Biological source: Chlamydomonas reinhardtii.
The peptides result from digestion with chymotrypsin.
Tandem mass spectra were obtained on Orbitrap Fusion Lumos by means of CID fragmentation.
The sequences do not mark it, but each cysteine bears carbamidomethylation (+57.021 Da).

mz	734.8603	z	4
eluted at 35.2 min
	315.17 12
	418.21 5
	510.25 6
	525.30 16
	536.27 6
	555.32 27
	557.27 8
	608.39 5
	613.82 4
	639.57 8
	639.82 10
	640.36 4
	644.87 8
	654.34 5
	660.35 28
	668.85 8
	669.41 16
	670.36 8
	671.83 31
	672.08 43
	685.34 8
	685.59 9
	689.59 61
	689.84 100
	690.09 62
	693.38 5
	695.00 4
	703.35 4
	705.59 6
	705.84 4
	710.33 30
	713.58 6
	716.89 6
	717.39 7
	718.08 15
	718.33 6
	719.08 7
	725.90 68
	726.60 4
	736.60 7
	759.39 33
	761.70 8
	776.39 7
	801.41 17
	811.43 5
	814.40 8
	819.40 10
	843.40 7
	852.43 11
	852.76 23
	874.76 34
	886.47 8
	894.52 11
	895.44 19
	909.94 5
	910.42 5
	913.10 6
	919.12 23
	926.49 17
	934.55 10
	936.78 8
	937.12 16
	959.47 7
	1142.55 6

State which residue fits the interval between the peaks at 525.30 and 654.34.
The peaks are 129.04 apart, matching glutamate (E) with residue mass 129.04.

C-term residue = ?
Tyrosine, Y.

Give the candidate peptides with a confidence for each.
KADPIEPMHVEGDARKSTAGHVEVEAY
Assignment confidence: 99%
Alternatives: nothing close

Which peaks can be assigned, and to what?
759.39 y14 2+
909.94 y17 2+
959.47 y18 2+
761.70 y21 3+
874.76 y24 3+
913.10 y25 3+
936.78 y26 3+
315.17 b3
525.30 b5
654.34 b6
510.25 b9 2+
710.33 b13 2+
776.39 b22 3+
819.40 b23 3+
852.43 b24 3+
895.44 b25 3+
919.12 b26 3+
852.76 b24 3+ iso1
937.12 y26 3+ iso1

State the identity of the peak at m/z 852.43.
Ion: b24 3+. m/z: 852.43. Corresponds to the first 24 residues (KADPIEPMHVEGDARKSTAGHVEV), charge 3+.

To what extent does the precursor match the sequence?
Taking 734.8606 as the calculated m/z, the error equals -0.5 ppm.

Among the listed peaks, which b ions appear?
b3, b5, b6, b9, b13, b22, b23, b24, b25 and b26.